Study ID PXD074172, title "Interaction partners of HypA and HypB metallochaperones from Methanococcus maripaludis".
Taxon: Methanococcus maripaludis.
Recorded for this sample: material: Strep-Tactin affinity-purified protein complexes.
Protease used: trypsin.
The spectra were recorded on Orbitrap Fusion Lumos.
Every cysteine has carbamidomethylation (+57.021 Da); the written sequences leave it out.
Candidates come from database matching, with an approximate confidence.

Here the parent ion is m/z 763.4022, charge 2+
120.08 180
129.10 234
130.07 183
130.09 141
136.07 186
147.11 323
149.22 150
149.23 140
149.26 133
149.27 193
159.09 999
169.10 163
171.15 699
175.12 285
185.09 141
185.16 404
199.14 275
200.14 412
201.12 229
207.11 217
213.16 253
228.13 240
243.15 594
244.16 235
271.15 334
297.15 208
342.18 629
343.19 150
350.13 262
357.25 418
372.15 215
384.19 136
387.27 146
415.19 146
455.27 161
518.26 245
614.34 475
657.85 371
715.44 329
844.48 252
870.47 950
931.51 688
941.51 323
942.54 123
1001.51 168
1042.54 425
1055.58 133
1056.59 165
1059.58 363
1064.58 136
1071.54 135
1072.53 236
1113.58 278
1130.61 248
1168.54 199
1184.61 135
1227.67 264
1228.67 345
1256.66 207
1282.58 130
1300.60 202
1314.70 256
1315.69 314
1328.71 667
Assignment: [Delta:H(2)C(2)]-LMALANNEITANPK
ID confidence: about even
Ions assigned:
120.08 180 n/a
129.10 234 y1-H2O
130.07 183 n/a
130.09 141 y1-NH3
136.07 186 n/a
147.11 323 y1
149.22 150 n/a
149.23 140 n/a
149.26 133 n/a
149.27 193 n/a
159.09 999 n/a
169.10 163 n/a
171.15 699 n/a
175.12 285 n/a
185.09 141 n/a
185.16 404 n/a
199.14 275 n/a
200.14 412 n/a
201.12 229 n/a
207.11 217 n/a
213.16 253 n/a
228.13 240 n/a
243.15 594 a2
244.16 235 y2
271.15 334 b2
297.15 208 n/a
342.18 629 b3
343.19 150 n/a
350.13 262 n/a
357.25 418 n/a
372.15 215 n/a
384.19 136 n/a
387.27 146 n/a
415.19 146 n/a
455.27 161 b4
518.26 245 n/a
614.34 475 n/a
657.85 371 n/a
715.44 329 n/a
844.48 252 n/a
870.47 950 n/a
931.51 688 n/a
941.51 323 n/a
942.54 123 n/a
1001.51 168 n/a
1042.54 425 n/a
1055.58 133 n/a
1056.59 165 n/a
1059.58 363 n/a
1064.58 136 n/a
1071.54 135 y10
1072.53 236 n/a
1113.58 278 n/a
1130.61 248 n/a
1168.54 199 n/a
1184.61 135 y11
1227.67 264 n/a
1228.67 345 n/a
1256.66 207 n/a
1282.58 130 n/a
1300.60 202 n/a
1314.70 256 n/a
1315.69 314 n/a
1328.71 667 n/a